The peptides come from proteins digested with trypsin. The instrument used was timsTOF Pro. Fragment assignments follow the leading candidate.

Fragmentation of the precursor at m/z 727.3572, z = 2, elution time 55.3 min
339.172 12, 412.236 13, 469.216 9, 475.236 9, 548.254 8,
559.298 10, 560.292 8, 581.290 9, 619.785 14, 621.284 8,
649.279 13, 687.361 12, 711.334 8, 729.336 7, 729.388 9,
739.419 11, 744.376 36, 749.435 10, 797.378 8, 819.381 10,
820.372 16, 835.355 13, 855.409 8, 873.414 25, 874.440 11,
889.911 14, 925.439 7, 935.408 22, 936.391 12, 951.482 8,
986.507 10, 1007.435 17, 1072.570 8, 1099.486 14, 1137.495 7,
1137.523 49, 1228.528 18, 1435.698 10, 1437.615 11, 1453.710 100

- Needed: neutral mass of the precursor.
  Applying (m/z − 1.00728) × 2 yields 1452.700 Da.

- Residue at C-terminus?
  K, lysine.

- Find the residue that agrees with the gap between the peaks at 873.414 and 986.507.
  Delta = 113.093; match: leucine or isoleucine (L/I) (residue mass 113.084).

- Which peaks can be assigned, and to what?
  412.236 -> y3; 559.298 -> y4; 687.361 -> y5; 744.376 -> y6; 873.414 -> y7; 986.507 -> y8; 339.172 -> b3; 581.290 -> b5; 855.409 -> y7-H2O; 1453.710 -> parent

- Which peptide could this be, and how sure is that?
  [Gln->pyro-Glu]-QINELEGQFHQK - very high, 99%